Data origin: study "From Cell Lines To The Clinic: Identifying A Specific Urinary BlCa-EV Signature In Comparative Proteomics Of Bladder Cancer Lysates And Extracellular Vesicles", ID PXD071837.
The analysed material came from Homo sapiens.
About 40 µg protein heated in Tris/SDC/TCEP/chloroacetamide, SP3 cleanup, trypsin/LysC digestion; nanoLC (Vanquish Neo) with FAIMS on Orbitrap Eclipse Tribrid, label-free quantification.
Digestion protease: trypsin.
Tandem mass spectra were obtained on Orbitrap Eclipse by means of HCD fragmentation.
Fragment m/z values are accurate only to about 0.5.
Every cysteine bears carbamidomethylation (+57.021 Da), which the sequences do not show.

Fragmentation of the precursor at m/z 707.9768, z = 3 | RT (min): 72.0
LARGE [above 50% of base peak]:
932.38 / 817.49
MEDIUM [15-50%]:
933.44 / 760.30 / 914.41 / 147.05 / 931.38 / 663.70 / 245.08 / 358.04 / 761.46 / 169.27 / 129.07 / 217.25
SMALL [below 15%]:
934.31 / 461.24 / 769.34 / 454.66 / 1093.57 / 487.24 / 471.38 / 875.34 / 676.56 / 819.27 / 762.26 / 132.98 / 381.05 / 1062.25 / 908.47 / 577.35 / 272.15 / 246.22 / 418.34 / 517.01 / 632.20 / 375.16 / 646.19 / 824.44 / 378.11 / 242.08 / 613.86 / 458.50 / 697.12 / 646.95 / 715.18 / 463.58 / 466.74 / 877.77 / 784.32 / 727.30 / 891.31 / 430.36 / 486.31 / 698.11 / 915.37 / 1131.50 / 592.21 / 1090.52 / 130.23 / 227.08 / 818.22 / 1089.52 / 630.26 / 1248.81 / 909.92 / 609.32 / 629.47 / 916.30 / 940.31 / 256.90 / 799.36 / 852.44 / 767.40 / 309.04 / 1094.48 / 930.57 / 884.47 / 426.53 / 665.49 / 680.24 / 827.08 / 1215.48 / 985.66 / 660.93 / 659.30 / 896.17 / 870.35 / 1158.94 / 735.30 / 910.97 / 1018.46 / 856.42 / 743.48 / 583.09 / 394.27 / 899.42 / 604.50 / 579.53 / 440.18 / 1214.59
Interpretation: LMLQDNCCGVNGPSDWQK
Confidence in the match: high, 99%
Next best: n/a
Modified residues: only the fixed ones; Precursor error: +0.4 ppm; Matched intensity: 26%; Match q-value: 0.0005; Residues whose order the peaks leave open: L1-M2, L3-Q4, D5-N6, C8-V10, P13-D15, W16-Q17
Assigned peaks: y7 (817.49); y6 (760.30); y8-NH3 (914.41); y1 (147.05); y8 (931.38); b2 (245.08); b3 or b6²⁺ (358.04); y1-H2O (129.07); y3 (461.24); b7 (875.34); y14²⁺ (819.27); y5-NH3 (646.19); b6 (715.18); b4 (486.31); b2-H2O (227.08); y7-H2O (799.36)